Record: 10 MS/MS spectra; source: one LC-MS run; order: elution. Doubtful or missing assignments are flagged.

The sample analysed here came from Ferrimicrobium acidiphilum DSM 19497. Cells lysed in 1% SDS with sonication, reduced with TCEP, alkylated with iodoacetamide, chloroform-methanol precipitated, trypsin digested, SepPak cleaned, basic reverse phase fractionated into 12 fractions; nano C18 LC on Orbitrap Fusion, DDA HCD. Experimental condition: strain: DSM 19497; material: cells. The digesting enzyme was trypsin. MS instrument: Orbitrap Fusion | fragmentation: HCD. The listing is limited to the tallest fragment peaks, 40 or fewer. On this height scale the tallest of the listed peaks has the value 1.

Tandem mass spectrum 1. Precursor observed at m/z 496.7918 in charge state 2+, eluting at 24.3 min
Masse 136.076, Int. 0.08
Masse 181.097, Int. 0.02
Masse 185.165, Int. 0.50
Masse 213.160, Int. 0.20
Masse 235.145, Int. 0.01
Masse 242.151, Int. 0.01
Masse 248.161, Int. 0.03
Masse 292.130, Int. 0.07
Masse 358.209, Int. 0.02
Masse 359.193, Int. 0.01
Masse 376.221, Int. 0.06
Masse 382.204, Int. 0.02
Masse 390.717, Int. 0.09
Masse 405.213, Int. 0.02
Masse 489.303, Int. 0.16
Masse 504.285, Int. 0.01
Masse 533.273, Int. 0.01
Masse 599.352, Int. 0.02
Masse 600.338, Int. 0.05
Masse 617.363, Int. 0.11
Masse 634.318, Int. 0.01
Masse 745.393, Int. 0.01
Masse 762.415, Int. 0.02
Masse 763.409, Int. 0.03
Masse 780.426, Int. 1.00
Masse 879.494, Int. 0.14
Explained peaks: y2 = 248.161 | y4 = 489.303 | y6 = 780.426 | y6^2 = 390.717 | y7 = 879.494 | b2 = 213.160 | b3 = 376.221 | b4 = 504.285 | b5 = 617.363 | y3-NH3 = 359.193 | y6-H2O = 762.415 | y6-NH3^2 = 382.204 | b3-H2O = 358.209 | b5-H2O = 599.352 | b5-NH3 = 600.338 | a2 = 185.165 | internal QL = 242.151 | internal YQ = 292.130 | internal YQL = 405.213 | internal YQLQ = 533.273 | imm(Y) = 136.076
Call: LVYQLQTK (99%)

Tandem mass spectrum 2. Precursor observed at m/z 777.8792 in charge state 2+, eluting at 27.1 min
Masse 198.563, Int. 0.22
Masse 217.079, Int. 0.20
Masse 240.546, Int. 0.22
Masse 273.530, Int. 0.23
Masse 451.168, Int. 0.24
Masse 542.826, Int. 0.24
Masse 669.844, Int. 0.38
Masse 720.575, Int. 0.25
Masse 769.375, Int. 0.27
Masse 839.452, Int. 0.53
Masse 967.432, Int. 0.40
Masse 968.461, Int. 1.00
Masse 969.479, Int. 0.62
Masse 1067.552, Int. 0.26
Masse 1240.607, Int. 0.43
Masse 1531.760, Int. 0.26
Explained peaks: y8 = 839.452 | y10 = 1067.552 | y13^2 = 669.844 | b2 = 217.079 | p-NH3^2 = 769.375
Call: SEVGDVEAGLQSAHR (60%)

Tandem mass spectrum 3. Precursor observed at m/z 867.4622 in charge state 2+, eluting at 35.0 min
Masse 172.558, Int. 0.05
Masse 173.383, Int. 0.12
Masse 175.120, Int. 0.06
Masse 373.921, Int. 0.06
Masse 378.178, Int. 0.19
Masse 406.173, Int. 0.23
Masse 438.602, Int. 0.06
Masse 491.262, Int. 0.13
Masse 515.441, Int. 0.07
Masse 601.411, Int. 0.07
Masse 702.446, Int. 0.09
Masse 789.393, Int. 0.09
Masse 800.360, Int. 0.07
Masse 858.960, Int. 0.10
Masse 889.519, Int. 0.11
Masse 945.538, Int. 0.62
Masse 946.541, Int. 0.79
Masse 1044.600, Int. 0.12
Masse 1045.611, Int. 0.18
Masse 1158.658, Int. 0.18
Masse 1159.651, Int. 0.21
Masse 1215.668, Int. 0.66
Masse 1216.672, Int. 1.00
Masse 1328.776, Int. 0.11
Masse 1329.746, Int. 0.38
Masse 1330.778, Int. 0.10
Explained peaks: y1 = 175.120 | y5 = 601.411 | y6 = 702.446 | y9 = 945.538 | y10 = 1044.600 | y11 = 1158.658 | y12 = 1215.668 | y13 = 1328.776 | b5 = 406.173 | b9 = 789.393 | a5 = 378.178 | p-NH3^2 = 858.960
Call: YGGGAIGNVGADTLTVLR (90%)

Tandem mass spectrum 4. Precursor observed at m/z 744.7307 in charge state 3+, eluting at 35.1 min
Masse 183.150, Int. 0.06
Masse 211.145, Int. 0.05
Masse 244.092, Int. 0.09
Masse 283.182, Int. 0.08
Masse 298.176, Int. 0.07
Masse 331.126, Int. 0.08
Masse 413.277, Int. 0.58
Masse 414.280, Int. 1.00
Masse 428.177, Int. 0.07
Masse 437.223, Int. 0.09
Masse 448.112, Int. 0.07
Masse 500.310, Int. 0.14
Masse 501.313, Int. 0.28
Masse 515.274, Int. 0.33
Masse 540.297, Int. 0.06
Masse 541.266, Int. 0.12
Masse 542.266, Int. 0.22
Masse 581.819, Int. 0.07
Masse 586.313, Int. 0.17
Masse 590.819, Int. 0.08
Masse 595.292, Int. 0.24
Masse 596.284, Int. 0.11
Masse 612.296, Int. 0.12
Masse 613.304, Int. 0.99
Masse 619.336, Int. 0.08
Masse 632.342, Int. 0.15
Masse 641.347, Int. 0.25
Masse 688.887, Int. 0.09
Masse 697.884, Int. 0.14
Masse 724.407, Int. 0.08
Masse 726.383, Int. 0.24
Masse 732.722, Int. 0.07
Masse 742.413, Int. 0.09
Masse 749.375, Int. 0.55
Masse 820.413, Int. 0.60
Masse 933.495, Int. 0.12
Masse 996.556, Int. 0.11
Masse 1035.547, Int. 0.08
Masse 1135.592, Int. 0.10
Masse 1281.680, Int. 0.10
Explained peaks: y4 = 515.274 | y5 = 586.313 | y6 = 749.375 | y7 = 820.413 | y8 = 933.495 | y10 = 1135.592 | b9 = 996.556 | b14^2 = 742.413 | b10-H2O^2 = 540.297 | b11-H2O^2 = 590.819 | b12-H2O = 1281.680 | b12-H2O^2 = 641.347 | b13-H2O^2 = 697.884
Call: LDVQRPSTVTTTLAYAPGWR (90%)

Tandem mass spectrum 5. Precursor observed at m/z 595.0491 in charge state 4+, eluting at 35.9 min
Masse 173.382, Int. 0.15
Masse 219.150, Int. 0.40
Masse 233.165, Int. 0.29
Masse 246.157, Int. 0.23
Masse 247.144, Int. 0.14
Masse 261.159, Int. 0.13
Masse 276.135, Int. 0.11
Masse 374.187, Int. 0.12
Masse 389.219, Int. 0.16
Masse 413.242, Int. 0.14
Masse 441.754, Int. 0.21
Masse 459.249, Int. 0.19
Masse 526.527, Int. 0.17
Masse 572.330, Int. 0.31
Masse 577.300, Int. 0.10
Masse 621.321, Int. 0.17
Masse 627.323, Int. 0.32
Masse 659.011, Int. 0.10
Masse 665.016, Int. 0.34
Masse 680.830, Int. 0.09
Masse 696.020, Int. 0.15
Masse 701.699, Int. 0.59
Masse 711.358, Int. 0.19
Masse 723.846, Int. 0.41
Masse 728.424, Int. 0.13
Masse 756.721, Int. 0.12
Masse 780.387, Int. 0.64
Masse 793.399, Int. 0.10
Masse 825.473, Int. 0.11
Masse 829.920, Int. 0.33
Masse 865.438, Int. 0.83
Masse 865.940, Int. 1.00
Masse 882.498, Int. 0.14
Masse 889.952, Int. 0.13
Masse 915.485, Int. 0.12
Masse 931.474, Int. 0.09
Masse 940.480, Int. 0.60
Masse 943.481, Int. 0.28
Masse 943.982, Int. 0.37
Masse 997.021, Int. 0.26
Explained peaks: y2 = 246.157 | y13^2 = 723.846 | y14^2 = 780.387 | y15^2 = 829.920 | y16^2 = 865.438 | y16^3 = 577.300 | y18^2 = 943.481 | b2 = 247.144 | b21^3 = 711.358 | a2 = 219.150 | y16^2 isotope = 865.940 | y18^2 isotope = 943.982
Call: VFGGMGVAVLSTSHGLMTDRDAR (90%)

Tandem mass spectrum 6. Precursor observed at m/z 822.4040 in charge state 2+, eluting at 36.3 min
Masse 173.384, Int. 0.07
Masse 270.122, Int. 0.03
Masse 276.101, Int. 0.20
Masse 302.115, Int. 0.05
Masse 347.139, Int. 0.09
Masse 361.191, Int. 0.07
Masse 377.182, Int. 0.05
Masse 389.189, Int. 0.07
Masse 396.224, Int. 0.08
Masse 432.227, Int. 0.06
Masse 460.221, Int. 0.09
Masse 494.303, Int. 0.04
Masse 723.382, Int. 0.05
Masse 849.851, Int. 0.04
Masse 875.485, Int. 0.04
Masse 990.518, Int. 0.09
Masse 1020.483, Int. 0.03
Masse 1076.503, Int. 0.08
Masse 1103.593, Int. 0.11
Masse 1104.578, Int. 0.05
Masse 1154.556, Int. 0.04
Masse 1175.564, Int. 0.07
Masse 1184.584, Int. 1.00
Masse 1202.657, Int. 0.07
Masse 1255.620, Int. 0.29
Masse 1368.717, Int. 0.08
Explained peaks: y4 = 494.303 | y10 = 1184.584 | y11 = 1255.620 | y12 = 1368.717 | b3 = 276.101 | b4 = 389.189 | b5 = 460.221 | b5-CH4SO = 396.224 | a4 = 361.191 | a5 = 432.227
Call: AGM(+15.99)IAPDETTFSFLK (90%)

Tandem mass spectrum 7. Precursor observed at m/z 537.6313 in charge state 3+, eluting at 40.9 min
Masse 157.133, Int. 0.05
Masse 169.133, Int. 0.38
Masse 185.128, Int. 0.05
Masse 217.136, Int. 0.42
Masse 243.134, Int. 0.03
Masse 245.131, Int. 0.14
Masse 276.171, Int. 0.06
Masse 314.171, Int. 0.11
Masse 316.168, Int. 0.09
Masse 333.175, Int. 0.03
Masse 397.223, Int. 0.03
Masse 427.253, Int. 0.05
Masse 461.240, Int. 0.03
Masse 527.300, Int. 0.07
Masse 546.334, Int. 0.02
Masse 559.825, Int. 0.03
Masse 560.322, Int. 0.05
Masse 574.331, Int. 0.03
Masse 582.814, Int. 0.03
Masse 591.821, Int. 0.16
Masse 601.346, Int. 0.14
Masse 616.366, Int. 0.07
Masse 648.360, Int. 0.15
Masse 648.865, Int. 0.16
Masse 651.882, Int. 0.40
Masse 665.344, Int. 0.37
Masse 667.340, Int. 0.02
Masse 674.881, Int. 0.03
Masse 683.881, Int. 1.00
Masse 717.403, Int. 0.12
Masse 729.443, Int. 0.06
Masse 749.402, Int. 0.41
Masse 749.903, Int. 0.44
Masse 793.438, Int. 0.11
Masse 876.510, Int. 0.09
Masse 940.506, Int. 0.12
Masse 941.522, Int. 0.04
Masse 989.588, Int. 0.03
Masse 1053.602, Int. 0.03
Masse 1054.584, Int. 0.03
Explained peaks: y5 = 665.344 | y5^2 = 333.175 | y6 = 793.438 | y6^2 = 397.223 | y7 = 940.506 | y8^2 = 527.300 | y9^2 = 591.821 | y10^2 = 648.360 | y11^2 = 683.881 | y12^2 = 749.402 | b2 = 245.131 | b3 = 316.168 | y5-CH4SO = 601.346 | y6-CH4SO = 729.443 | y7-CH4SO = 876.510 | y8-CH4SO = 989.588 | y9-CH4SO^2 = 559.825 | y9-H2O^2 = 582.814 | y10-CH4SO^2 = 616.366 | y11-CH4SO^2 = 651.882 | y11-H2O^2 = 674.881 | y12-CH4SO^2 = 717.403 | a2 = 217.136 | internal AL-CO = 157.133 | internal AL = 185.128 | internal LE = 243.134 | internal FK = 276.171 | internal ALE = 314.171 | internal ALEL = 427.253 | y10^2 isotope = 648.865 | y12^2 isotope = 749.903
Call: LMALELFKPFVM(+15.99)R (99%)

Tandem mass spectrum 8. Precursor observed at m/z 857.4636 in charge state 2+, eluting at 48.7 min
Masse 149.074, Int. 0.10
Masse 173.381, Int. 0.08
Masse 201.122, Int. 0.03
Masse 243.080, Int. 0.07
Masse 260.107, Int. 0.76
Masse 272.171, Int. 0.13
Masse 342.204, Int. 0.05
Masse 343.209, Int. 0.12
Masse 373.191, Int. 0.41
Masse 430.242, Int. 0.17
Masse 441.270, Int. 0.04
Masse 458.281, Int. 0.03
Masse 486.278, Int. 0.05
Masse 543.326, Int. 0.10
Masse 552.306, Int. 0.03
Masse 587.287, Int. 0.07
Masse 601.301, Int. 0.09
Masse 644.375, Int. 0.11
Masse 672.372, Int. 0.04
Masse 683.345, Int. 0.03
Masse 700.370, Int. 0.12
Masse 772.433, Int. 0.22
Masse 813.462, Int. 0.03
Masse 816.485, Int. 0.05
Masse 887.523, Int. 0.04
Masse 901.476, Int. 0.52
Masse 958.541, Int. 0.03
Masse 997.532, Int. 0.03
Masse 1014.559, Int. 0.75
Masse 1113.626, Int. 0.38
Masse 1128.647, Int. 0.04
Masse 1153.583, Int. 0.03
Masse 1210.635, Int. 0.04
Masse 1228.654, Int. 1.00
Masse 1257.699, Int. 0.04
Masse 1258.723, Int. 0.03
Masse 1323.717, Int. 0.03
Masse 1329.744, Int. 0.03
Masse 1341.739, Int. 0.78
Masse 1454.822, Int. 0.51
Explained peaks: y2 = 272.171 | y3 = 343.209 | y4 = 430.242 | y5 = 543.326 | y6 = 644.375 | y7 = 772.433 | y8 = 901.476 | y9 = 1014.559 | y10 = 1113.626 | y11 = 1228.654 | y12 = 1341.739 | y13 = 1454.822 | b2 = 260.107 | b3 = 373.191 | b4 = 486.278 | b5 = 601.301 | b6 = 700.370 | b7 = 813.462 | y9-NH3 = 997.532 | y11-H2O = 1210.635 | y12-H2O = 1323.717 | b2-NH3 = 243.080 | b6-NH3 = 683.345 | a4 = 458.281 | a6 = 672.372 | internal IS = 201.122 | internal IID = 342.204 | internal IIDV = 441.270
Call: MQIIDVIEQTISAPR (99%)

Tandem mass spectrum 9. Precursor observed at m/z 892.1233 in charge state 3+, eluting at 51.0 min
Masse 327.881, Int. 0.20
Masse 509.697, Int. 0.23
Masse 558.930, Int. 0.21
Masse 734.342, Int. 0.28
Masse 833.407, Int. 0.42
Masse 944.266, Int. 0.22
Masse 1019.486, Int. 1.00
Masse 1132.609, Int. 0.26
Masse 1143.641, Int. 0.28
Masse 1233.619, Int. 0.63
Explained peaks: y6 = 734.342 | y7 = 833.407 | y8 = 1019.486 | y10 = 1233.619
Call: LSIPEGTVTEIDSVTIWVMETEPK (60%)

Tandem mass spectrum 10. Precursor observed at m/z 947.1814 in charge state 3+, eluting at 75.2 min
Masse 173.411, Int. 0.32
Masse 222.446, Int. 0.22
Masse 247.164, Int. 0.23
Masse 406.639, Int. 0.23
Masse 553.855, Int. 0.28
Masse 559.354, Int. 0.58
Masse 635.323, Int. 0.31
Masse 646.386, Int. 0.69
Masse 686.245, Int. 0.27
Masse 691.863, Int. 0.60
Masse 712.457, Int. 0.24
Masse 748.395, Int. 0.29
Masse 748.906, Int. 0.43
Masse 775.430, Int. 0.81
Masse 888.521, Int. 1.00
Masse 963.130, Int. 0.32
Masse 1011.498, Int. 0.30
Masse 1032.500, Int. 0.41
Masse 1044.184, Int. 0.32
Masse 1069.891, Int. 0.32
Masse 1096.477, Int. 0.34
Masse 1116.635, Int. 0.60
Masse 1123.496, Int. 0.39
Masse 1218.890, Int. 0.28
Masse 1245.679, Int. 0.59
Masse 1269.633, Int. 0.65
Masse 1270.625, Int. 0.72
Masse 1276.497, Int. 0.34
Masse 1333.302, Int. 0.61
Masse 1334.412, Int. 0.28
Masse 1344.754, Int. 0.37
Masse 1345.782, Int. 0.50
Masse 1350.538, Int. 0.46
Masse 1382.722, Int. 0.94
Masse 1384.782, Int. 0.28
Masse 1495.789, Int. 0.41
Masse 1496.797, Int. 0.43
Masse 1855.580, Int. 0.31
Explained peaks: y5 = 559.354 | y6 = 646.386 | y7 = 775.430 | y8 = 888.521 | y10 = 1116.635 | y11 = 1245.679 | y12 = 1344.754 | b11 = 1269.633 | b11^2 = 635.323 | b12 = 1382.722 | b12^2 = 691.863 | b13 = 1495.789 | b13^2 = 748.395 | b11 isotope = 1270.625 | b13 isotope = 1496.797
Call: DLDIDLVDRDVILVEDIIESGLTLR (90%)